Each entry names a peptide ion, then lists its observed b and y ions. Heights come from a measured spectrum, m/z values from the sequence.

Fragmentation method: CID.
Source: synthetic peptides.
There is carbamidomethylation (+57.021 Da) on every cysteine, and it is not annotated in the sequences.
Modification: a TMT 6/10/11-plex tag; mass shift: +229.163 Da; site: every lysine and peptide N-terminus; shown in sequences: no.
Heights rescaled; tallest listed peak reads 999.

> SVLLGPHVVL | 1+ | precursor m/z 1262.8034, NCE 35
(1131.709;999) b9;(1032.640;889) b8;(933.572;549) b7;(642.439;300) b4;(699.460;260) b5;(529.355;160) b3;(847.540;70) y8;(416.271;50) b2;(734.456;50) y7;(621.372;40) y6;
(946.608;40) y9;(564.350;20) y5;(796.513;10) b6

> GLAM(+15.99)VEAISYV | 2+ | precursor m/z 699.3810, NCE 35
(1030.580;999) b8;(368.182;411) y3;(681.345;353) y6;(917.496;353) b7;(1117.612;353) b9;(846.459;176) b6;(281.150;118) y2;(618.348;118) b4;(481.266;59) y4;(552.303;59) y5;
(717.417;59) b5

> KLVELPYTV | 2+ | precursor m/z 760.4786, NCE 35
(1041.707;999) b5;(701.939;979) b8++;(521.357;829) b5++;(651.415;739) b7++;(464.815;470) b4++;(569.884;360) b6++;(928.623;330) b4;(479.250;230) y4;(799.581;130) b3;(592.334;80) y5;
(587.428;60) b1;(700.512;50) b2;(1301.823;40) b7;(219.134;10) y2;(382.197;10) y3

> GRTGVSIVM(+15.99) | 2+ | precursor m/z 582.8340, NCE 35
(500.311;999) b8++;(450.777;214) b7++;(900.546;143) b7;(999.615;143) b8;(265.122;71) y2

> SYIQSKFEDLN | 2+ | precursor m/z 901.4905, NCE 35
(778.922;999) b9++;(835.464;240) b10++;(721.408;190) b4;(583.353;60) b6++;(656.887;60) b7++;(593.350;40) b3;(480.266;30) b2;(1081.573;20) y7;(1209.631;20) y8;(317.202;10) b1;
(808.440;10) b5;(994.541;10) y6;(1322.715;10) y9;(1485.779;10) y10

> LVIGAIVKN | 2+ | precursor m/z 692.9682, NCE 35
(626.941;999) b8++;(683.465;270) b5;(1042.682;170) y8;(343.254;140) b1;(442.323;140) b2;(830.530;140) y6;(555.407;130) b3;(472.311;110) y7++;(943.614;110) y7;(589.387;70) y3;
(612.428;70) b4;(521.845;60) y8++;(796.549;60) b6;(490.319;50) y2;(773.508;40) y5;(895.618;40) b7;(702.471;30) y4

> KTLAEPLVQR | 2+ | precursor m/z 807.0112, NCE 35
(612.383;999) y5;(1001.640;759) b5;(1026.594;230) y9;(606.392;180) b7++;(719.955;180) b9++;(587.428;170) b1;(655.926;160) b8++;(1438.903;160) b9;(872.597;100) b4;(549.850;90) b6++;
(1310.845;90) b8;(501.323;80) b5++;(688.476;80) b2;(1211.776;70) b7;(741.425;60) y6;(925.547;60) y8;(812.462;50) y7;(303.178;20) y2

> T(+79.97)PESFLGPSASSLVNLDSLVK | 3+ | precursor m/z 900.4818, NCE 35
(376.276;999) y1;(475.344;706) y2;(984.464;529) b6;(790.487;333) y5;(1041.486;333) b7;(1017.614;314) y7;(508.237;235) b2;(675.460;196) y4;(858.491;157) y15++;(1116.683;157) y8;
(871.380;137) b5;(588.428;118) y3;(1682.824;118) b14;(637.280;98) b3;(1470.672;98) b12;(411.184;78) b1;(724.312;78) b4;(1229.767;78) y9;(1296.607;78) b10;(615.387;59) y9++;
(737.938;59) y12++;(829.980;59) y14++;(1096.604;59) y19++;(1145.131;59) y20++;(509.311;39) y7++;(781.454;39) y13++;(988.567;39) y17++;(1383.640;39) b11;(1583.756;39) b13;(558.845;20) y8++;
(658.903;20) y10++;(702.419;20) y11++;(1032.083;20) y18++;(1225.570;20) b9;(1316.799;20) y10;(1403.831;20) y11

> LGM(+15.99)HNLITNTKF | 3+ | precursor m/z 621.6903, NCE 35
(456.252;999) b6++;(400.276;609) b2;(839.482;559) y5;(512.794;549) b7++;(738.435;210) y4;(952.567;180) y6;(523.344;130) y2;(563.318;130) b8++;(684.370;70) b4;(590.350;60) y8++;
(533.329;50) y7++;(670.863;50) b10++;(1065.651;40) y7;(342.689;30) b4++;(547.311;30) b3;(798.413;30) b5;(343.254;20) b1;(849.492;20) b11++;(911.497;20) b6;(1024.581;20) b7;
(476.787;10) y6++;(658.880;10) y9++

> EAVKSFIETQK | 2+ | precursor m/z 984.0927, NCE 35
(804.990;999) y10++;(1081.609;460) y7;(886.576;450) b4;(605.382;420) y3;(1362.803;390) b8;(734.425;330) y4;(1233.761;230) b7;(1438.867;220) y8;(847.509;210) y5;(1120.677;210) b6;
(376.276;200) y1;(529.318;170) b3;(719.937;160) y8++;(430.250;150) b2;(359.213;140) b1;(994.577;140) y6;(769.471;130) y9++;(504.334;120) y2;(1591.910;120) b10;(1608.973;120) y10;
(796.458;100) b10++;(681.905;80) b8++;(1463.851;70) b9;(1537.935;70) y9;(973.608;60) b5;(487.308;50) b5++;(617.384;50) b7++;(732.429;50) b9++;(560.842;40) b6++

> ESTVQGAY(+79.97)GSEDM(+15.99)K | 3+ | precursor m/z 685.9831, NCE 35
(646.361;999) b4;(638.338;779) y3;(774.419;709) b5;(376.276;639) y1;(577.736;609) y7++;(902.478;549) b7;(641.765;539) y9++;(1145.508;430) b8;(911.434;400) y6;(456.221;360) y6++;
(767.381;350) y4;(523.311;320) y2;(831.441;300) b6;(613.254;240) y8++;(1154.464;140) y7;(427.710;110) y5++;(705.794;110) y10++;(1202.529;110) b9;(547.292;100) b3;(854.413;100) y5;
(384.194;80) y4++;(319.673;70) y3++;(359.213;70) b1;(755.328;70) y11++;(446.245;60) b2;(805.852;50) y12++;(849.368;50) y13++;(262.159;30) y2++;(1418.604;30) b11;(1225.501;20) y8;
(1282.522;20) y9;(1289.561;20) b10